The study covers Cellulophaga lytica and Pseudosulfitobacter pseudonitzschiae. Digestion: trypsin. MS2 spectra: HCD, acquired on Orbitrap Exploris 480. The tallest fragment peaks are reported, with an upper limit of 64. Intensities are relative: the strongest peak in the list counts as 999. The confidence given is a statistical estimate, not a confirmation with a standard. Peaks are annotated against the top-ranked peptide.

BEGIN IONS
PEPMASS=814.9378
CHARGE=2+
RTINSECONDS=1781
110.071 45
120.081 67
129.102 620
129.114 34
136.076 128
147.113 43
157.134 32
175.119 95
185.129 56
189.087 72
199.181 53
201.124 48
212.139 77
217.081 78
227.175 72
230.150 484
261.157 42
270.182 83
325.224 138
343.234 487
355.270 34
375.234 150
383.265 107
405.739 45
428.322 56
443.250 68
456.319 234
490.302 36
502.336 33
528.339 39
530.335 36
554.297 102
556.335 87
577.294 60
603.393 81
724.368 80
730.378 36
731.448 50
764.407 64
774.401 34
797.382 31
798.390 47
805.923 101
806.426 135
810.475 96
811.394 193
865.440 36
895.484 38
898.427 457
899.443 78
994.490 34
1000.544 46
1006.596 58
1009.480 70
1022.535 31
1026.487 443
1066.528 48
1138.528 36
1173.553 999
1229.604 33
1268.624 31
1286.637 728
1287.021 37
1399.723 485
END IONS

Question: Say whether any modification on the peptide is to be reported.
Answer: Modifications to report: none.

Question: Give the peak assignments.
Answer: 175.119 y1 +R, 375.234 y3 +SL, 577.294 y5 +SD, 724.368 y6 +F, 811.394 y7 +S, 898.427 y8 +S, 1026.487 y9 +Q, 1173.553 y10 +F, 1286.637 y11 +I, 1399.723 y12 +I, 764.407 y13²⁺ +K, 230.150 b2 +TK, 343.234 b3 +I, 456.319 b4 +I, 603.393 b5 +F, 731.448 b6 +Q, 1268.624 y11-H2O, 212.139 b2-H2O, 325.224 b3-H2O, 428.322 a4, 805.923 precursor-H2O²⁺, 806.426 precursor-NH3²⁺, 199.181 int II-CO, 201.124 int SL, 227.175 int II, 355.270 int KII, 502.336 int KIIF, 120.081 imm F, 129.114 imm R

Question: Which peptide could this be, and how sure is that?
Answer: TKIIFQSSFSDSLR
Probability: 99%
Could also be: none in contention

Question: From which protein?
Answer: Response regulator receiver (Celly_2658, F0R9Y0, Cellulophaga lytica), residues 90 to 103.

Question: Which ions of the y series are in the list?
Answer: y1, y3, y5, y6, y7, y8, y9, y10, y11, y12 and y13.

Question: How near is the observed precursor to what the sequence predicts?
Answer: A theoretical m/z of 814.9358 puts the error at +2.5 ppm.

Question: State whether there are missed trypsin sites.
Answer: 1, after K2.